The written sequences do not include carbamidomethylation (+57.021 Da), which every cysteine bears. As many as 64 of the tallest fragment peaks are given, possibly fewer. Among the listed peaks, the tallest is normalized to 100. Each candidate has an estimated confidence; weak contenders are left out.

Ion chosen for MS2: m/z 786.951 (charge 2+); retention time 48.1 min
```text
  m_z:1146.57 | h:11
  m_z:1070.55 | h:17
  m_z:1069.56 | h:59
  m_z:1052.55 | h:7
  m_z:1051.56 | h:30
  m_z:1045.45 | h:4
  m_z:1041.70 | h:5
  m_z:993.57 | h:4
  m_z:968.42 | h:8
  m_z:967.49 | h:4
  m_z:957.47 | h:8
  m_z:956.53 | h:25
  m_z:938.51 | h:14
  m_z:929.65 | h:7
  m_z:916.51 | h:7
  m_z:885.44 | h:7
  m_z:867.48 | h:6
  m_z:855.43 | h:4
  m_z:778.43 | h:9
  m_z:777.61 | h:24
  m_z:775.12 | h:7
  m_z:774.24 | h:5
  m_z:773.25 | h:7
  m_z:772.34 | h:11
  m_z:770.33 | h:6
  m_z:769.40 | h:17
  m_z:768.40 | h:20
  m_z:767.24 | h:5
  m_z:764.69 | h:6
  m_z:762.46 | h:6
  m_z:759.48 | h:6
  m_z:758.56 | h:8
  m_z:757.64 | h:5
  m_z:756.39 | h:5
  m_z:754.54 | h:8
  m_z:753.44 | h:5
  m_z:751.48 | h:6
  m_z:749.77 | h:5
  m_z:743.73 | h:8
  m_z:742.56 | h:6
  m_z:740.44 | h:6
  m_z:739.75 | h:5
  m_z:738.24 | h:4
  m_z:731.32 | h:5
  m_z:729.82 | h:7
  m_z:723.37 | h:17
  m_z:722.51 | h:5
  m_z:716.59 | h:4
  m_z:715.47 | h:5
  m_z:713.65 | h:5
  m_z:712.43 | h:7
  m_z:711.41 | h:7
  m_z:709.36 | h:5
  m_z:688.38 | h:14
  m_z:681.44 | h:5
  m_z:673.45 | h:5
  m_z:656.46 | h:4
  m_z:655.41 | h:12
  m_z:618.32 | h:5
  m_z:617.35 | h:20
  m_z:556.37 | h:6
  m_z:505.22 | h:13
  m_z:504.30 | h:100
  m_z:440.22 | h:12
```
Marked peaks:
504.30  y4
617.35  y5
688.38  y6
916.51  y8
1045.45  y9
1146.57  y10
772.34  b7
885.44  b8
956.53  b9
1069.56  b10
867.48  b8-H2O
938.51  b9-H2O
1051.56  b10-H2O
505.22  y4 M+1
618.32  y5 M+1
773.25  b7 M+1
957.47  b9 M+1
1052.55  b10-H2O M+1
1070.55  b10 M+1
ID: ITLVTEDIALPLM(ox)K
Certainty: firm, 99%
PTMs: oxidation on M13
Theoretical neutral mass: 1571.8844 Da
Explained intensity: 53%
Cleavages seen: 7 of 13
Neutral mass: 1571.887 Da
Stretches of unproven order: I1-V4, P11-K14

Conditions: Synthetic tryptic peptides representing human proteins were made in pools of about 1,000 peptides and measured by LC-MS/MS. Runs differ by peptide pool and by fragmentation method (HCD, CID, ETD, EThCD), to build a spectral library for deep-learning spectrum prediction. Conditions of this sample: run type: standard; material: synthetic tryptic peptide pool. Instrument and fragmentation method: Orbitrap Fusion ETD, CID. Fragment m/z values are accurate only to about 0.5. Sample: chemically synthesised peptides.